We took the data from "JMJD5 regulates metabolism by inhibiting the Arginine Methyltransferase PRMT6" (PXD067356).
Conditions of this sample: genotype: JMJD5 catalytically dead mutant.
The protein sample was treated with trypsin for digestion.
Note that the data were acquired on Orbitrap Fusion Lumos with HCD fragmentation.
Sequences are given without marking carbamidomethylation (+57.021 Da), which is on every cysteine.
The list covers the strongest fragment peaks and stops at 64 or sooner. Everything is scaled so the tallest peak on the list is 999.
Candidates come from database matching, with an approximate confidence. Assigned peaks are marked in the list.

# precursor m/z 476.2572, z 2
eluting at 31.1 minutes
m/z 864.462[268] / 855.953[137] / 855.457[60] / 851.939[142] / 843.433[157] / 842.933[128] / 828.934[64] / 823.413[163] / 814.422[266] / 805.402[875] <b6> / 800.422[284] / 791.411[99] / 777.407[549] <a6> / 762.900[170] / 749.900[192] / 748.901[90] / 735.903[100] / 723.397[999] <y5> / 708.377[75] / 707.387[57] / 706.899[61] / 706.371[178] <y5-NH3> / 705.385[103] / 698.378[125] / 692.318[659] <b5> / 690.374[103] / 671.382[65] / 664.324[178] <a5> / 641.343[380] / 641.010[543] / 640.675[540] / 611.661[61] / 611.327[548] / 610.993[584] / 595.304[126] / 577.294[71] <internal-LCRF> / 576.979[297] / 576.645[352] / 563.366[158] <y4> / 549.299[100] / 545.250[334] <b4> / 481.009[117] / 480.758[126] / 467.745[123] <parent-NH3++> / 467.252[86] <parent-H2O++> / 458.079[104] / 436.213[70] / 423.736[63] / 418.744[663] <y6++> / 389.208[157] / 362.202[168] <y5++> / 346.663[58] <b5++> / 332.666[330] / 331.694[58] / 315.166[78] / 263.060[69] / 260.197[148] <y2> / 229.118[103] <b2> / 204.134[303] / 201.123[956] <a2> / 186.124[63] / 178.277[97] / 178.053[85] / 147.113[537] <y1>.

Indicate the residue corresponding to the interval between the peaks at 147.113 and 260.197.
Subtraction gives 113.084, which matches the residue mass of leucine or isoleucine (L/I) (113.084).

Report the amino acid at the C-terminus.
K, lysine.

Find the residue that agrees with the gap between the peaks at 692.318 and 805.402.
Observed difference: 113.084. Matching residue: leucine or isoleucine (L/I). Residue mass: 113.084.

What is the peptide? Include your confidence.
DLCRFLK, confident

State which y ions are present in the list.
y1, y2, y4, y5 and y6.

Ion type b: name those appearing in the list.
b2, b4, b5 and b6.

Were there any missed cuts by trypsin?
1 found, after R4.